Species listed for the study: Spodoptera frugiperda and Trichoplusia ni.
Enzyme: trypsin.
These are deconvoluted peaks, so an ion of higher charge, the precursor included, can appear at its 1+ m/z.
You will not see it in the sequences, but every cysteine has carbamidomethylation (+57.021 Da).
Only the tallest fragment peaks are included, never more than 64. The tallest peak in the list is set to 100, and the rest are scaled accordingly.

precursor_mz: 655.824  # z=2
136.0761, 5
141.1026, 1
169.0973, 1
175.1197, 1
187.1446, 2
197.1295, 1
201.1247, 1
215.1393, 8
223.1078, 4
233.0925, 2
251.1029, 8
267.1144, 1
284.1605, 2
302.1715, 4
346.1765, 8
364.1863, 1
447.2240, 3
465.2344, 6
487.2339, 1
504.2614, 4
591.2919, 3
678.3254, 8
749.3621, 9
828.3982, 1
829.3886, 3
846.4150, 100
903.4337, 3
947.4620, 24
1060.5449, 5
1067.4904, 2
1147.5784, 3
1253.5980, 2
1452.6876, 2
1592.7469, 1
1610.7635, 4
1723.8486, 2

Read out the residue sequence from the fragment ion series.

With m/z 655.824 and charge 2+, the precursor has a neutral mass of 1309.633 Da.

Start at 19.018 (water plus a proton) and follow the y series from the C-terminus:
y1 175.1197: +156.1019 = R
y? 504.2614: +329.1417 = a gap, not read here
y? 591.2919: +87.0305 = S
y? 678.3254: +87.0335 = S
y? 749.3621: +71.0367 = A
y? 846.4150: +97.0529 = P
y? 947.4620: +101.0470 = T
y? 1060.5449: +113.0829 = L/I
y? 1147.5784: +87.0335 = S
From: last y ion; to: whole peptide (MH+); difference: 163.06 = Y

Beginning at a proton (1.007), read the b ions from the N-terminus:
b2 251.1029: +250.0956 = a gap, perhaps S + Y
b3 364.1863: +113.0834 = L/I
b4 465.2344: +101.0481 = T

These singly charged ions give only part of the sequence: YSLTPASS<gap 329.1417>R. Leu and Ile weigh the same, so both are written L.

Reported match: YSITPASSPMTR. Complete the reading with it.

329.1417 Da is PMT, whose residues add up to 329.141.
The whole peptide comes to 1309.634 Da, against 1309.633 measured.

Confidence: very strong
Matched peaks: 136.0761: immonium Y; 141.1026: int. PA-CO; 169.0973: int. PA; 175.1197: y1; 187.1446: int. IT-CO; 197.1295: int. IT-H2O; 201.1247: int. SI; 215.1393: int. IT; 223.1078: a2; 233.0925: b2-H2O; 251.1029: b2; 284.1605: int. SIT-H2O; 302.1715: int. SIT; 346.1765: b3-H2O; 364.1863: b3; 447.2240: b4-H2O; 465.2344: b4; 487.2339: y4-NH3; 504.2614: y4; 591.2919: y5; 678.3254: y6; 749.3621: y7; 828.3982: y8-H2O; 829.3886: y8-NH3; 846.4150: y8; 947.4620: y9; 1060.5449: y10; 1147.5784: y11